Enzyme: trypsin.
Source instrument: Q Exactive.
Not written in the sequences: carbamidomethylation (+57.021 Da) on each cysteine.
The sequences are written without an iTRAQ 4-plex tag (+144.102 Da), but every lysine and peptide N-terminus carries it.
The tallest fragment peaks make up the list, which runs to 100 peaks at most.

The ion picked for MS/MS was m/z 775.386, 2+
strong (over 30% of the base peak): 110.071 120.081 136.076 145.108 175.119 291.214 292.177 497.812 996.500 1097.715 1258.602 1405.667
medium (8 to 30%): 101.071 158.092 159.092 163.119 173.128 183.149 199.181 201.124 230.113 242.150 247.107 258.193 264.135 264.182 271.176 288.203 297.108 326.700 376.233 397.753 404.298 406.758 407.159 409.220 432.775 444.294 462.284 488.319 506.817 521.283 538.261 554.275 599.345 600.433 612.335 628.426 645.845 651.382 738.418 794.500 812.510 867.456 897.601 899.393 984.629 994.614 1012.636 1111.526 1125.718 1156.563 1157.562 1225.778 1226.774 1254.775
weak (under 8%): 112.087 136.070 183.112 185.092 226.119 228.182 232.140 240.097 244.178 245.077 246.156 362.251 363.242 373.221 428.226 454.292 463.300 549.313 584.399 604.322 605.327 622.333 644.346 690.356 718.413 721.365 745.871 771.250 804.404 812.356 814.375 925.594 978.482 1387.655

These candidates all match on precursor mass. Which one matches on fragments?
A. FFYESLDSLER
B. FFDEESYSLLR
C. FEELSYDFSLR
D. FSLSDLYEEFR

(B)

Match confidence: 99%
Peak identities:
- immonium R-NH3, 112.087
- immonium F, 120.081
- immonium Y, 136.076
- intact tag, 145.108
- y1-NH3, 158.092
- y1, 175.119
- a1, 264.182
- y2-NH3, 271.176
- y2, 288.203
- b1, 292.177
- y4, 488.319
- b3, 554.275
- y5, 651.382
- y6, 738.418
- b5, 812.356
- y7, 867.456
- b6, 899.393
- y8-H2O, 978.482
- y8, 996.500
- y9, 1111.526
- y10, 1258.602